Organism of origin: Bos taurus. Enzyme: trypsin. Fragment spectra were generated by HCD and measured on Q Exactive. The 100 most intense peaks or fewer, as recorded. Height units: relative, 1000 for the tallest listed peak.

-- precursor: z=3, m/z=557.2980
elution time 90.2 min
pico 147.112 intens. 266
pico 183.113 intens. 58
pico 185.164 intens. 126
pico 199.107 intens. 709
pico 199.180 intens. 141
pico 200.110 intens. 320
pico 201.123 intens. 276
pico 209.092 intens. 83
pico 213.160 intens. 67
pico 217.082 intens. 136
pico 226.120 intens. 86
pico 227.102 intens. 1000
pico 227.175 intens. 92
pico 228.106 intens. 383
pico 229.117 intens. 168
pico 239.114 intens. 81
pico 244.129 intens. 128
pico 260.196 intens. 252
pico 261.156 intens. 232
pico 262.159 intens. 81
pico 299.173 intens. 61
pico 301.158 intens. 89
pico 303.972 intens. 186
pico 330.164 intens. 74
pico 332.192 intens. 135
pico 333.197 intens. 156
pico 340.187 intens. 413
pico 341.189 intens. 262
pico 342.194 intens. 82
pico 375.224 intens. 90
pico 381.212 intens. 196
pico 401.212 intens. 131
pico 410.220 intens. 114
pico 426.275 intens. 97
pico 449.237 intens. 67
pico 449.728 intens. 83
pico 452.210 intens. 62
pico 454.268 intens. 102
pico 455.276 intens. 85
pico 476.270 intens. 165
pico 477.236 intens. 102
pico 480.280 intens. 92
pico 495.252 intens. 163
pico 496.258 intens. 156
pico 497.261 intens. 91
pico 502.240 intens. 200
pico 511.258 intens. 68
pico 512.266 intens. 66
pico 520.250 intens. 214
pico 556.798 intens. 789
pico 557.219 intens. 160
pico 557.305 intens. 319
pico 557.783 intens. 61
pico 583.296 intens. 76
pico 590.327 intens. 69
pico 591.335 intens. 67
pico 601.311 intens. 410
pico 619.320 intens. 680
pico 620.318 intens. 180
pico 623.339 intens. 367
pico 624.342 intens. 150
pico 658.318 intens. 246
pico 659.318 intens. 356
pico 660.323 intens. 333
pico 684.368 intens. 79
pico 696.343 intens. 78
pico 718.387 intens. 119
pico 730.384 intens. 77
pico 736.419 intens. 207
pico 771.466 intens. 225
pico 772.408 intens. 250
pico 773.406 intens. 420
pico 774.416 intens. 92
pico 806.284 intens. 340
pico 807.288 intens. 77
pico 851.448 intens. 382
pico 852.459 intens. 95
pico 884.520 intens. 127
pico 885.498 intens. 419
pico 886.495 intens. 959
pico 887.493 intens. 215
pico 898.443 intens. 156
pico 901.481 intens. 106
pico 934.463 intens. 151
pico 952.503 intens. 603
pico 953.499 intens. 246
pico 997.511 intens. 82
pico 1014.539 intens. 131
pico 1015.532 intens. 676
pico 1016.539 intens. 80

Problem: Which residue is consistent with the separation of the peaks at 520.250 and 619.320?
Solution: Observed difference: 99.070. Matching residue: valine (V). Residue mass: 99.068.

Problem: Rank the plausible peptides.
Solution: HTPPSVVTDLFTDIK
Confidence: 0.99

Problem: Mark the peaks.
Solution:
| m/z | ion |
|---|---|
| 147.112 | y1 |
| 239.114 | b2 |
| 260.196 | y2 |
| 301.158 | b6-H2O²⁺ |
| 330.164 | internal TDL |
| 375.224 | y3 |
| 381.212 | internal PPSV |
| 401.212 | b8-H2O²⁺ |
| 410.220 | b8²⁺ |
| 476.270 | y4 |
| 477.236 | internal TDLF |
| 480.280 | internal PPSVV |
| 502.240 | b5-H2O |
| 520.250 | b5 |
| 601.311 | b6-H2O |
| 619.320 | b6 |
| 620.318 | b6 iso1 |
| 623.339 | y5 |
| 624.342 | y5 iso1 |
| 718.387 | b7 |
| 736.419 | y6 |
| 851.448 | y7 |
| 934.463 | b9 |
| 952.503 | y8 |
| 953.499 | y8 iso1 |

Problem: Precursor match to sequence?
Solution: Error -0.1 ppm vs. calculated m/z 557.2980.

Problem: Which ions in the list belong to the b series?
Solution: b2, b5, b6, b7, b8 and b9.

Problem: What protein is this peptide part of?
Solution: Nesprin-2 (SYNE2, F1MF78), residues 48 to 62.

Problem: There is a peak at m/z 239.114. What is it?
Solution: m/z 239.114 is labelled b2, which refers to the first 2 residues (HT), charge 1+.